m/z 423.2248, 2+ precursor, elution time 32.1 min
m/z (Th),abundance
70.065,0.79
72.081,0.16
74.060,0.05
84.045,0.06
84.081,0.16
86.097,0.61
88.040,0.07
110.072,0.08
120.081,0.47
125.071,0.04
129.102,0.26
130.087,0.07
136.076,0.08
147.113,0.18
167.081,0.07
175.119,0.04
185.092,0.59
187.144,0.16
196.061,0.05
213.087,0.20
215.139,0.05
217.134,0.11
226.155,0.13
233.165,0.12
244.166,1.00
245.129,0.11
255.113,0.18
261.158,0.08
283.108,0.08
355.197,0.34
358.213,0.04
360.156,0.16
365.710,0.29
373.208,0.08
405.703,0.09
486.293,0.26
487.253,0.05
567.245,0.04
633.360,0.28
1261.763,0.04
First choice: DPFIEPK (99%)
PTMs: none | Molecular formula: C40H60N8O12 | Intensity explained: 84% | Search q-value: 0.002 | Organism: Sordaria macrospora | Peptide ends: one end was not made by the enzyme | Residues the ladder does not order: none
Interpreted peaks: {"Imm-P": 70.065, "Imm-E-H2O": 84.045, "Imm-K-NH3": 84.081, "Imm-L/I": 86.097, "a1": 88.040, "Imm-F": 120.081, "y1-H2O": 129.102, "y1-NH3": 130.087, "y1": 147.113, "a2": 185.092, "b2": 213.087, "int PF-CO": 217.134, "y2-H2O": 226.155, "int FI-CO": 233.165, "y2": 244.166, "int PF": 245.129, "int FI": 261.158, "y3-H2O": 355.197, "int PFI": 358.213, "b3": 360.156, "y6++": 365.710, "y3": 373.208, "y4": 486.293, "int PFIE": 487.253, "y5": 633.360}

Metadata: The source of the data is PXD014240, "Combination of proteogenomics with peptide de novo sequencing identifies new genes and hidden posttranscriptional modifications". The biological material was derived from Sordaria macrospora. Sample details: strain: R19027 (wild type); genotype: wild type; genome: PRJNA391581; material: mycelium; time: 7 days; medium: BMM liquid medium; method: trypsin digestion, pH 8. enzyme=trypsin.